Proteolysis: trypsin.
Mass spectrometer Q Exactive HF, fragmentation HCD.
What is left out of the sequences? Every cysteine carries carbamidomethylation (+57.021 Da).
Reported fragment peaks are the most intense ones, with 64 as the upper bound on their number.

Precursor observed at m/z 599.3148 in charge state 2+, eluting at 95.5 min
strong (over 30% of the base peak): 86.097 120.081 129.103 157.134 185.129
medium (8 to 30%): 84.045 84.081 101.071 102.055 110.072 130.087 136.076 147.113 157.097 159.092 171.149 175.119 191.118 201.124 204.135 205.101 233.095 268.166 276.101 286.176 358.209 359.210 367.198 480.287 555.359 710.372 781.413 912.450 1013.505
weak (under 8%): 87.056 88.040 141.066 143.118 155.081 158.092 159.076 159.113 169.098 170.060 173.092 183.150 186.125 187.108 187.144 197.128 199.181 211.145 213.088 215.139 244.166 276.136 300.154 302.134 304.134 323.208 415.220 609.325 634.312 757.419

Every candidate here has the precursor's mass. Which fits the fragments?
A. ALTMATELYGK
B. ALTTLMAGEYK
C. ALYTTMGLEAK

A (ALTMATELYGK).

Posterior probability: 99%
Explained peaks: 84.045 [imm. E-H2O]; 84.081 [imm. K-NH3]; 86.097 [imm. L/I]; 102.055 [imm. E]; 129.103 [y(1)-H2O]; 130.087 [y(1)-NH3]; 136.076 [imm. Y]; 147.113 [y(1)]; 155.081 [int(AT-H2O)]; 157.134 [a(2)]; 173.092 [int(AT)]; 185.129 [b(2)]; 186.125 [y(2)-H2O]; 187.108 [y(2)-NH3]; 187.144 [int(LT-CO)]; 197.128 [int(LT-H2O)]; 204.135 [y(2)]; 205.101 [int(TM-CO)]; 215.139 [int(LT)]; 233.095 [int(TM)]; 268.166 [b(3)-H2O]; 286.176 [b(3)]; 302.134 [int(ATE)]; 304.134 [int(TMA)]; 367.198 [y(3)]; 415.220 [int(ATEL)]; 480.287 [y(4)]; 609.325 [y(5)]; 710.372 [y(6)]; 781.413 [y(7)]; 912.450 [y(8)]; 1013.505 [y(9)]